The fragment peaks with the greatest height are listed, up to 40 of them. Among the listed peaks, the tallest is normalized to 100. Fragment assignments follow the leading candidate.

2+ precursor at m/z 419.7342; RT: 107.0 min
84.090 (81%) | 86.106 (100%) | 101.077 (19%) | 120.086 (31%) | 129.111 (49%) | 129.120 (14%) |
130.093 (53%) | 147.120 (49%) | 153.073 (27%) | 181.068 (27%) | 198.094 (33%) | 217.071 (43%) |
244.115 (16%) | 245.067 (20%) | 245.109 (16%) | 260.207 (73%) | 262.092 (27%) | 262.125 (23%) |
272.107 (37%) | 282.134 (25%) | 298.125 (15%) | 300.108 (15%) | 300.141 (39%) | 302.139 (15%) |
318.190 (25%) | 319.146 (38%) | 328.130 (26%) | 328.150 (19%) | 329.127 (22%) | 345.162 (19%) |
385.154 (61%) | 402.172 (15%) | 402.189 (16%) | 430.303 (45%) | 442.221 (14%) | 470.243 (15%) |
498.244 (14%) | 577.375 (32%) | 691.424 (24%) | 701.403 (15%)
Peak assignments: 430.303 is y4, 577.375 is y5 +F, 691.424 is y6 +N
Best hit: M[Oxidation]NFGILK
Reliability: 90%
Modifications: oxidation on M1
Molecular formula: C38H63N9O10S
Monoisotopic mass: 837.4419 Da
Precursor mass error: +14.3 ppm
Cleavages seen: 3 of 6
Measured neutral mass: 837.454 Da

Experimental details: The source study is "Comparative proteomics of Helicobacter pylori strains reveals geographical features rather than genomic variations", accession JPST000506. Experimental condition: organism: Helicobacter pylori. Digestion: trypsin.